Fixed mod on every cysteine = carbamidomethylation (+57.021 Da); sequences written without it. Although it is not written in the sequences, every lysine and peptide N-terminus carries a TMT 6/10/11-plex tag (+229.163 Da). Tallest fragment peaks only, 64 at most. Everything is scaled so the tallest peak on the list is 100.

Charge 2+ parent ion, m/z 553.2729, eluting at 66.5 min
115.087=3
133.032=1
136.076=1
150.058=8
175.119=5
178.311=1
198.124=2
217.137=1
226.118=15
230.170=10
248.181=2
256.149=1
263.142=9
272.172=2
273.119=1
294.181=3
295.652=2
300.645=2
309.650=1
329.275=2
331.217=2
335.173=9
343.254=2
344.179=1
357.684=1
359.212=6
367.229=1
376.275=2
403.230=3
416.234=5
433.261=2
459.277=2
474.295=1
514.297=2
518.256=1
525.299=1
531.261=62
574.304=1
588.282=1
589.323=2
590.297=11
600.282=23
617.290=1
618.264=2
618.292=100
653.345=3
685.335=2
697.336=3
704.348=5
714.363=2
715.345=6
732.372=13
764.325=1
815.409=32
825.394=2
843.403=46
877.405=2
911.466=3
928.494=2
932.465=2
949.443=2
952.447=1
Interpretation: EGDSPQLM (99%)
Theoretical neutral mass: 1104.5324 Da; Intensity explained: 77%; Backbone bonds with an ion: 7 of 7; From protein: Villin-1 (Vil1, Q62468); Residues: 216-223; Precursor neutral mass: 1104.531 Da; Order not shown by the fragments: none
Peak assignments: 150.058 = y1, 198.124 = int PQ-CO, 226.118 = int PQ, 230.170 = tag ion, 263.142 = y2, 331.217 = a1, 359.212 = b1, 416.234 = b2, 531.261 = b3, 590.297 = a4, 600.282 = b4-H2O, 618.292 = b4, 697.336 = b5-H2O, 715.345 = b5, 815.409 = a6, 825.394 = b6-H2O, 843.403 = b6

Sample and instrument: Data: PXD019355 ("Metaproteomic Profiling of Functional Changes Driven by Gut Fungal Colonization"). The sample comes from Mus musculus. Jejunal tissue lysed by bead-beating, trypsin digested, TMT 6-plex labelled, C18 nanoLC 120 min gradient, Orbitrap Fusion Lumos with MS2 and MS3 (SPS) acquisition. Sample details: material: jejunal tissue. Protease: trypsin. Instrument = Orbitrap Fusion Lumos; fragmentation = HCD.